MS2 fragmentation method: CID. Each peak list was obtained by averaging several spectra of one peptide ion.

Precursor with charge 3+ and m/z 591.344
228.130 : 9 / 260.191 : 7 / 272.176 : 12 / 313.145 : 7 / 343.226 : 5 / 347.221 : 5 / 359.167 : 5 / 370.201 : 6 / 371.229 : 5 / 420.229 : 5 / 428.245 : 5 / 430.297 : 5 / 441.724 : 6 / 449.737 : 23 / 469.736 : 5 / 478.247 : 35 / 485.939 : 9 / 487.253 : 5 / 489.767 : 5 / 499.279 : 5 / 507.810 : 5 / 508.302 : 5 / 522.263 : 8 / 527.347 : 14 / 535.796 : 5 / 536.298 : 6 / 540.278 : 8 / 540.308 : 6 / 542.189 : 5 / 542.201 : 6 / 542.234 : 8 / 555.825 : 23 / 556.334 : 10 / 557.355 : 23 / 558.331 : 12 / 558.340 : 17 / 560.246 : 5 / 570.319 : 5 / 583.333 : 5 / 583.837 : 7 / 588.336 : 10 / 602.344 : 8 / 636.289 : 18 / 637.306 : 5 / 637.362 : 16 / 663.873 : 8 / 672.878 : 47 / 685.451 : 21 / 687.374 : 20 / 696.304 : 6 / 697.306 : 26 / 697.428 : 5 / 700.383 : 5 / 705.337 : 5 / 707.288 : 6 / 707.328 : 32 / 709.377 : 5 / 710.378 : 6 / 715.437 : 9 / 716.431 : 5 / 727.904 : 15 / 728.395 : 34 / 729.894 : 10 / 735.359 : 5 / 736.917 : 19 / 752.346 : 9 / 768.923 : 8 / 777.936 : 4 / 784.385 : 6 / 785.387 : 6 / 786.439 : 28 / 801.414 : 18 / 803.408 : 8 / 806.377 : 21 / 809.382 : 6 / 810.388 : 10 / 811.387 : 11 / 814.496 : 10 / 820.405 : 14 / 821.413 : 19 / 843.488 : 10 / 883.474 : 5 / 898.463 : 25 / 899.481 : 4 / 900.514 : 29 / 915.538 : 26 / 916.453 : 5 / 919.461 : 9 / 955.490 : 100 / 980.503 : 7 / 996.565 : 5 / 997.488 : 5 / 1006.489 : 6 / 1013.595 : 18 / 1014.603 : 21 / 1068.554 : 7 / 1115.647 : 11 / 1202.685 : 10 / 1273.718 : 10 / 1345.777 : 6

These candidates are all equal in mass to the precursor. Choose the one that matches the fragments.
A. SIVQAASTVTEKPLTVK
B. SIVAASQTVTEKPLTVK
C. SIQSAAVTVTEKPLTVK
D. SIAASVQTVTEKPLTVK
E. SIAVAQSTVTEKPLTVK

A, i.e. SIVQAASTVTEKPLTVK.

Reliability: almost certain, 99%
Annotated peaks: 343.226 is y6^2, 347.221 is y3, 370.201 is int. VQAA, 428.245 is b4, 499.279 is b5, 507.810 is y9^2, 557.355 is y5, 558.340 is y10^2, 570.319 is b6, 637.362 is y12^2, 663.873 is y13-H2O^2, 672.878 is y13^2, 685.451 is y6, 727.904 is y14-H2O^2, 728.395 is y14-NH3^2, 736.917 is y14^2, 777.936 is y15-NH3^2, 786.439 is y15^2, 814.496 is y7, 915.538 is y8, 1014.603 is y9, 1115.647 is y10, 1202.685 is y11, 1273.718 is y12